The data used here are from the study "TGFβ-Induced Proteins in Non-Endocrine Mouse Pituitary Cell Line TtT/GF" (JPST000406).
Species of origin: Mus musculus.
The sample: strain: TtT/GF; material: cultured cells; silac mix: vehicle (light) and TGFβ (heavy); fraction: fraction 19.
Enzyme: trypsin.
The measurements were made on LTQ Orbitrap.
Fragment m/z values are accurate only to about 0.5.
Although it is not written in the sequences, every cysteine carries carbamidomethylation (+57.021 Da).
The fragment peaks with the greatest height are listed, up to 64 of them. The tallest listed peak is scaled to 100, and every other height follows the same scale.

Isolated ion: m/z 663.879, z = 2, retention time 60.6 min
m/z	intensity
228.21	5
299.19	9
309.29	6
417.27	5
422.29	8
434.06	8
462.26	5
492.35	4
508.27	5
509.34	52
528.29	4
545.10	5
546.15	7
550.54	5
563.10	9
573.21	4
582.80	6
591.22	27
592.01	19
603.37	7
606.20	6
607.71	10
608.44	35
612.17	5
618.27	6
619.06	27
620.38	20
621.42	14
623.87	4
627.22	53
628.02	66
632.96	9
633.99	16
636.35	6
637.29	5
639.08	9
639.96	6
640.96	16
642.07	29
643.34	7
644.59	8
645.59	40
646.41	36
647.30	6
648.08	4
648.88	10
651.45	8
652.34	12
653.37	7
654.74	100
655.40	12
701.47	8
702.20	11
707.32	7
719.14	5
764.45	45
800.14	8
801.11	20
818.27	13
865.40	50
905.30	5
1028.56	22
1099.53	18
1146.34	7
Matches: {"LNAYTGVVSLQR[Label:13C(6)]": "99%"}
Modified residues: a heavy SILAC label on R12
Formula: C52[13C]6H97N17O18
Calculated mass: 1325.7399 Da
Matched intensity: 48%
Backbone bonds with an ion: 10 of 11
Source protein: Fibulin-2 (Fbln2, P37889)
Protein positions: 1172-1183
Neutral mass: 1325.743 Da
Residues whose order the peaks leave open: Q11-R12
Assignments:
m/z 228.21: b2
m/z 299.19: b3
m/z 309.29: y2
m/z 422.29: y3
m/z 462.26: b4
m/z 492.35: y4-NH3
m/z 509.34: y4
m/z 546.15: b5-NH3
m/z 550.54: y10++
m/z 563.10: b5
m/z 591.22: y5-NH3
m/z 603.37: b6-NH3
m/z 607.71: y11++
m/z 608.44: y5
m/z 620.38: b6
m/z 654.74: p-H2O++
m/z 701.47: b7-H2O
m/z 702.20: b7-NH3
m/z 707.32: y6
m/z 764.45: y7
m/z 818.27: b8
m/z 865.40: y8
m/z 905.30: b9
m/z 1028.56: y9
m/z 1099.53: y10